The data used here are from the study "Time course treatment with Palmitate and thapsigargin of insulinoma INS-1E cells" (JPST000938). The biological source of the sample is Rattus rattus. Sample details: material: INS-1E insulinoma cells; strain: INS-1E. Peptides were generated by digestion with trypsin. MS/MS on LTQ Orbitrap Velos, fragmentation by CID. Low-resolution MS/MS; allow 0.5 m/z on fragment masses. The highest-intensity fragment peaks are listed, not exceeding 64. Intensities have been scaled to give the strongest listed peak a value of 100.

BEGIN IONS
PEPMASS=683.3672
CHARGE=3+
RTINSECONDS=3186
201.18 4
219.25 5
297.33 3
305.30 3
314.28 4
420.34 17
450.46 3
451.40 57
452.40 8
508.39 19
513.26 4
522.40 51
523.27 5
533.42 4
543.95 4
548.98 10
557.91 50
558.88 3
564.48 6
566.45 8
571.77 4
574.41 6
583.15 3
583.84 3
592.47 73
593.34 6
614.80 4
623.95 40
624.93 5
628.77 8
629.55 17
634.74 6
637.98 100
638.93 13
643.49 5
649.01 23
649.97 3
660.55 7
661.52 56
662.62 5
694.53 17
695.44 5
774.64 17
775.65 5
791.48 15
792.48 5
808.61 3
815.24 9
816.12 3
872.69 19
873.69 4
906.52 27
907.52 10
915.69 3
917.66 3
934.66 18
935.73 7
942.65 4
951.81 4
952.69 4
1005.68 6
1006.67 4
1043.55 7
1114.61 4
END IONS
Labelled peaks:
420.34,b1
451.40,y1
452.40,y1 iso1
522.40,b6²⁺
533.42,b2
548.98,b7-H2O²⁺
557.91,b7²⁺
564.48,y2
629.55,y8²⁺
637.98,b8²⁺
643.49,y3-H2O
661.52,y3
662.62,y3 iso1
774.64,y4
775.65,y4 iso1
791.48,b4
792.48,b4 iso1
815.24,y11²⁺
906.52,b5
907.52,b5 iso1
917.66,y5-NH3
934.66,y5
935.73,y5 iso1
1005.68,y6
1006.67,y6 iso1
1043.55,b6
1114.61,b7
Putative peptide: [iTRAQ8plex]-DLEEDHAC[Carbamidomethyl]IPIK[iTRAQ8plex] (99%)
Formula: C75[13C]14H146N22[15N]2O28S; Monoisotopic mass: 2047.0870 Da; Precursor error: -3.5 ppm; Bonds covered: 10 of 11; Observed mass: 2047.080 Da; Residues whose order the peaks leave open: none